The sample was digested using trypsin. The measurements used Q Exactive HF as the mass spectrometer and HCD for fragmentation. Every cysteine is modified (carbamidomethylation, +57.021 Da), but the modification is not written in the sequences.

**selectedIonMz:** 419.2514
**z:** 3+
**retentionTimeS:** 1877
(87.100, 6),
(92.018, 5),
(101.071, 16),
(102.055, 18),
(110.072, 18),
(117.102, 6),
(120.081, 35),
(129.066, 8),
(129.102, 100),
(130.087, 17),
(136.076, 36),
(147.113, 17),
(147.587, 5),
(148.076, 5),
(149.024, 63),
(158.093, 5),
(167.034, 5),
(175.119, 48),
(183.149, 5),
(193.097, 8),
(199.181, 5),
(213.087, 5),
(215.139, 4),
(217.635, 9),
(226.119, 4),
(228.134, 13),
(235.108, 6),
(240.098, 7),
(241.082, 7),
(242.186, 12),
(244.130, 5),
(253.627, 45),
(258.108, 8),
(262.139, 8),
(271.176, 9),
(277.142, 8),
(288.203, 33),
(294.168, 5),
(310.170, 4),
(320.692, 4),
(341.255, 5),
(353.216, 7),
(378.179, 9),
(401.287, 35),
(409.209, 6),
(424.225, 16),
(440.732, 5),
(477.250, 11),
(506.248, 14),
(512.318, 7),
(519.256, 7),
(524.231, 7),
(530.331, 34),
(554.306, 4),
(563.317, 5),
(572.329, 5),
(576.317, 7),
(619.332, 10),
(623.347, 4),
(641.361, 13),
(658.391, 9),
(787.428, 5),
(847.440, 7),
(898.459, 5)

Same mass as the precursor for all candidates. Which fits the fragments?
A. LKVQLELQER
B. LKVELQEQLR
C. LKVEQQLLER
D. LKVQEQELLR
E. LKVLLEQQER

Pick D, LKVQEQELLR.

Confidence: almost certain
Annotated peaks: 101.07 is immonium Q, 102.06 is immonium E, 158.09 is y1-NH3, 175.12 is y1, 242.19 is b2, 271.18 is y2-NH3, 288.20 is y2, 320.69 is y5-H2O(2+), 341.26 is b3, 401.29 is y3, 512.32 is y4-H2O, 530.33 is y4, 563.32 is y9-NH3(2+), 641.36 is y5-NH3, 658.39 is y5, 787.43 is y6, 898.46 is y7-NH3